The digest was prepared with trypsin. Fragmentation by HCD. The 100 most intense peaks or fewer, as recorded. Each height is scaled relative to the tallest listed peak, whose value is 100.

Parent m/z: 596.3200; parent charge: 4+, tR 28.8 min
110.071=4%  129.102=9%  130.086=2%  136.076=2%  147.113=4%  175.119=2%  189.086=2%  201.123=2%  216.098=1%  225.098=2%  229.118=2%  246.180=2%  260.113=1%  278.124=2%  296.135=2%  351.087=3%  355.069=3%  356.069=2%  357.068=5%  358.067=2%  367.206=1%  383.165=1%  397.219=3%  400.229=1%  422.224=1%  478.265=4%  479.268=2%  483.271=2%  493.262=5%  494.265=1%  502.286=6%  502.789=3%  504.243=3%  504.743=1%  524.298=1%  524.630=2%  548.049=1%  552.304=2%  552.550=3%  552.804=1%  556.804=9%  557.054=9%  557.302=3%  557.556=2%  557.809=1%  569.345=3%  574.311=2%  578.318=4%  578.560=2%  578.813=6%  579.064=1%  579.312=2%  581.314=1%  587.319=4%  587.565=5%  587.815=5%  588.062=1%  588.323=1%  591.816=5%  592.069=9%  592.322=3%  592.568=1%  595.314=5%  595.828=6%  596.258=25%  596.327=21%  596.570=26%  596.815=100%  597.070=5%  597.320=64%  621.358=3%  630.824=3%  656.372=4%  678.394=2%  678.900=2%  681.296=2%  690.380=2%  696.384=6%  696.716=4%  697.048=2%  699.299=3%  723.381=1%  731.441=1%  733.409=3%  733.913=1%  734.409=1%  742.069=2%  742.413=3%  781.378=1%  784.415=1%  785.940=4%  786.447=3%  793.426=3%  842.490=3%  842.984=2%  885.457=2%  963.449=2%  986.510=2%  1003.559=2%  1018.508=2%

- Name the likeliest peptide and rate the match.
  ASHSTSQLSQKLKTTYKASTSK (0.99)

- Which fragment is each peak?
  110.071: immonium H
129.102: y1-H2O
130.086: y1-NH3
136.076: immonium Y
147.113: y1
278.124: b3-H2O
296.135: b3
383.165: b4
422.224: y4
493.262: y5
494.265: y5 M+1
524.298: y14^3
556.804: y20^4
557.054: y20^4 M+1
557.302: y20^4 M+2
557.556: y20^4 M+3
578.560: y21^4
591.816: prec-H2O^4
592.069: prec-NH3^4
592.322: prec-NH3^4 M+1
592.568: prec-NH3^4 M+2
621.358: y6
678.394: y12^2
678.900: y12^2 M+1
681.296: b7-H2O
690.380: b13-NH3^2
696.384: y19^3
696.716: y19^3 M+1
697.048: y19^3 M+2
699.299: b7
733.409: y13-H2O^2
733.913: y13-H2O^2 M+1
734.409: y13-H2O^2 M+2
742.069: y20^3
742.413: y13^2
784.415: y7
785.940: y14^2
786.447: y14^2 M+1
842.490: y15^2
885.457: y8
986.510: y9